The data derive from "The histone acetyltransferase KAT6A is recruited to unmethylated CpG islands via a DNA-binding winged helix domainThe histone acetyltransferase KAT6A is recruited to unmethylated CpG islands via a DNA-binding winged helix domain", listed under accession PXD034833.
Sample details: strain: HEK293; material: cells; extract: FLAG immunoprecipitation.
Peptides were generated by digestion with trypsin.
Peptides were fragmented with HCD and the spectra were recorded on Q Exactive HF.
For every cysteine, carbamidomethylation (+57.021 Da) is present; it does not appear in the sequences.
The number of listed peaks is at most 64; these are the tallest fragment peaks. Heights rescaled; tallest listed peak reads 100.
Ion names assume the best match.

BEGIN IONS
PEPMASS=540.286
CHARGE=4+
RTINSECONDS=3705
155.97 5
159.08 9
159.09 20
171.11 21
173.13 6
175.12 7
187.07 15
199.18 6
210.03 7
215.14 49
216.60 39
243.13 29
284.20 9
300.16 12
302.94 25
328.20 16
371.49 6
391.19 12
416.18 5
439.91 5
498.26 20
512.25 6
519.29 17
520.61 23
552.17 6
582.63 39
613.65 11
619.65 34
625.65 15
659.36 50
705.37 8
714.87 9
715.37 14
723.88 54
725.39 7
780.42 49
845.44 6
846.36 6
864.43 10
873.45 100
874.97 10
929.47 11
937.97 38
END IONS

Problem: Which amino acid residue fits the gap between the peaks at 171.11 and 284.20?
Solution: A gap of 113.09 fits leucine or isoleucine (L/I), residue mass 113.08.

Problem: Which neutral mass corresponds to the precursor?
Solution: Subtract 1.00728 from the m/z and multiply the result by 4: 2157.115 Da.

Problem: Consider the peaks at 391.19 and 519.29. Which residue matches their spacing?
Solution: Gap of 128.10 observed, consistent with residue mass 128.09 for lysine (K).

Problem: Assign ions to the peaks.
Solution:
ion	m/z
int GT	159.08
imm. W	159.09
b(2)	171.11
y(1)	175.12
int EG	187.07
int LE-CO	215.14
int LE	243.13
b(3)	284.20
int LEG	300.16
y(3)	391.19
y(12) 3+	439.91
y(4)	519.29
y(14) 3+	520.61
y(16) 3+	582.63
y(17) 3+	625.65
y(12) 2+	659.36
y(5)	705.37
y(13)-H2O 2+	714.87
y(13)-H2O 2+ isotope	715.37
y(13) 2+	723.88
y(14) 2+	780.42
y(7)-H2O	845.44
y(16) 2+	873.45
y(17)-NH3 2+	929.47
y(17) 2+	937.97

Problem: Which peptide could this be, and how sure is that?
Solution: {"GILEGELEGIRGAGTWKSER": "99%"}

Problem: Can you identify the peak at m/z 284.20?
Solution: The ion b(3) accounts for m/z 284.20: the first 3 residues (GIL), charge 1+.

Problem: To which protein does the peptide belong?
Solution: 2-amino-3-ketobutyrate coenzyme A ligase, mitochondrial (GCAT, O75600), residues 29 to 48.